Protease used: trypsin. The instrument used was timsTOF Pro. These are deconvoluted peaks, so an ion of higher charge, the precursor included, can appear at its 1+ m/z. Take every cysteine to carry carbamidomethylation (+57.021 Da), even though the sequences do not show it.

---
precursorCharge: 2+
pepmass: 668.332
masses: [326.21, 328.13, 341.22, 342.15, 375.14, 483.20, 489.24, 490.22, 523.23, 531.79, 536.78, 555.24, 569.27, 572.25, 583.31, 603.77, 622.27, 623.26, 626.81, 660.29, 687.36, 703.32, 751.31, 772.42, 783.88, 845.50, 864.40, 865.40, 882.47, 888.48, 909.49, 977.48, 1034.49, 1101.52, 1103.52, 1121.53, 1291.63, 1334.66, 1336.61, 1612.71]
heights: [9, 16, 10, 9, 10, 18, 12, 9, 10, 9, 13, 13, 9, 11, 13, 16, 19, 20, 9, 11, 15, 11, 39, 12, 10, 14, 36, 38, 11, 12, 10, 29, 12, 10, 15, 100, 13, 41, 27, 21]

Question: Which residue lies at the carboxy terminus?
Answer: K, that is, lysine.

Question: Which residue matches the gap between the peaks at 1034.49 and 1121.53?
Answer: A residue mass of 87.03, that of serine (S), matches the observed gap of 87.04.

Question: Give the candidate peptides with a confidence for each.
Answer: TLSGLLEWECK (0.99)

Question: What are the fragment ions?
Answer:
489.24: y7++
622.27: y4
751.31: y5
864.40: y6
865.40: y6 isotope
882.47: b8-H2O
977.48: y7
1034.49: y8
1103.52: y9-H2O
1121.53: y9

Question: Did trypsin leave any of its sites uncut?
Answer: No missed cleavages.

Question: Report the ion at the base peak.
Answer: m/z 1121.53 is assigned as y9, that is, the last 9 residues (SGLLEWECK), charge 1+.

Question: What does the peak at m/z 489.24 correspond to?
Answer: The peak at m/z 489.24 is the ion y7++, which here means the last 7 residues (LLEWECK), charge 2+.

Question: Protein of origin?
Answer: Heterogeneous nuclear ribonucleoprotein L-like (HNRNPLL, Q8WVV9), residues 496 to 506.